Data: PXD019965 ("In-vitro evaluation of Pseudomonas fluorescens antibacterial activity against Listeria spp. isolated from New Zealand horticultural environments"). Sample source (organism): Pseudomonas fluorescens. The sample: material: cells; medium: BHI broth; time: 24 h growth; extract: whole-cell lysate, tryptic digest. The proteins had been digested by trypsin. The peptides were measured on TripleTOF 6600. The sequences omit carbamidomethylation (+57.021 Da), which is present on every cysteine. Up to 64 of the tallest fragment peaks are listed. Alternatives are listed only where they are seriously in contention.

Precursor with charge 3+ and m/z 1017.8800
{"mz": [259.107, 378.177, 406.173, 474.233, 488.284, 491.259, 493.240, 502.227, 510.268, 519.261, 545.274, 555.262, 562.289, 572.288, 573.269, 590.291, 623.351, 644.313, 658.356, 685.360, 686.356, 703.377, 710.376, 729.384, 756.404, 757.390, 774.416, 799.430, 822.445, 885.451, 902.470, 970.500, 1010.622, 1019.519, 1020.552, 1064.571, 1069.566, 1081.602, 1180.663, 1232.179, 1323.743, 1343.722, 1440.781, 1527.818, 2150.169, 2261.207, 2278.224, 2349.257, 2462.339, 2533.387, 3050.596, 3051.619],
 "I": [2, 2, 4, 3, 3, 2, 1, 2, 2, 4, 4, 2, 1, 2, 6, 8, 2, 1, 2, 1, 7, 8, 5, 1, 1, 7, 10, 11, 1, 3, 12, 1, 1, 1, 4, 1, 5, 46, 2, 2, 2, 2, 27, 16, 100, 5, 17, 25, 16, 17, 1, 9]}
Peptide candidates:
1) SGNFLALAQPGVQQLSPYVPGKPVDELAR 0.99
Mods: none | Calculated mass: 3050.6189 Da | Precursor mass error: -0.2 ppm | Protein match: Histidinol-phosphate aminotransferase 2 (hisC2, Q3K8U2) | Location: 2-30 | Observed mass: 3050.618 Da
Identified fragments: y4 = 488.28 | y7 = 799.43 | y10 = 1081.60 | y11 = 1180.66 | y12 = 1343.72 | y13 = 1440.78 | y14 = 1527.82 | y20 = 2150.17 | y21 = 2278.22 | y22 = 2349.26 | y23 = 2462.34 | y24 = 2533.39 | y25^2+ = 1323.74 | b3 = 259.11 | b4 = 406.17 | b5 = 519.26 | b6 = 590.29 | b7 = 703.38 | b8 = 774.42 | b9 = 902.47 | y10-NH3 = 1064.57 | y21-NH3 = 2261.21 | b5-NH3 = 502.23 | b6-H2O = 572.29 | b6-NH3 = 573.27 | b7-H2O = 685.36 | b7-NH3 = 686.36 | b8-H2O = 756.40 | b8-NH3 = 757.39 | b9-NH3 = 885.45 | a4 = 378.18 | a5 = 491.26 | prec = 3051.62 | internal PGVQQ = 510.27 | internal PGVQQL = 623.35